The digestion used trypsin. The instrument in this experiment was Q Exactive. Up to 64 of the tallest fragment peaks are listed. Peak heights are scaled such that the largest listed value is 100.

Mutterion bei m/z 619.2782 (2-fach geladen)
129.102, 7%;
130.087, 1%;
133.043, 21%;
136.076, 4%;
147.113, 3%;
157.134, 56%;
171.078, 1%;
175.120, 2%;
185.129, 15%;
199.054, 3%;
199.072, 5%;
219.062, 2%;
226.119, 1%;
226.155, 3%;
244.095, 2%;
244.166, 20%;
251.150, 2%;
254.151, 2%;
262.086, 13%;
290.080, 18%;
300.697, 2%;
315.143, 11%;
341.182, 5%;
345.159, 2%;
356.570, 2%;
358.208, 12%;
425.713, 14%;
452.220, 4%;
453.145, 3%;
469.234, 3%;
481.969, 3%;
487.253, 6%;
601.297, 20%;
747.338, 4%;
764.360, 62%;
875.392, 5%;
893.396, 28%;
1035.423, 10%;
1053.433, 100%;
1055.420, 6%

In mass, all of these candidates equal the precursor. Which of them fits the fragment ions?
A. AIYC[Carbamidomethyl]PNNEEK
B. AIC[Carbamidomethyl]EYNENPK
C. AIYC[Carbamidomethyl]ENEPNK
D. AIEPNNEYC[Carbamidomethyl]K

AIC[Carbamidomethyl]EYNENPK, choice B. Looking at matched b and y ions, we get 3 for A, 10 for B, 6 for C and 3 for D.

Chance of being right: 99%
Annotated peaks: {"129.10": "y1-H2O", "130.09": "y1-NH3", "133.04": "C(cam) immonium", "136.08": "Y immonium", "147.11": "y1", "157.13": "a2", "185.13": "b2", "226.16": "y2-H2O", "244.10": "internal-NE", "244.17": "y2", "262.09": "internal-C[Carbamidomethyl]E-CO", "290.08": "internal-C[Carbamidomethyl]E", "341.18": "y3-NH3", "345.16": "b3", "358.21": "y3", "453.15": "internal-C[Carbamidomethyl]EY", "487.25": "y4", "601.30": "y5", "747.34": "y6-NH3", "764.36": "y6", "875.39": "y7-H2O", "893.40": "y7", "1035.42": "y8-H2O", "1053.43": "y8"}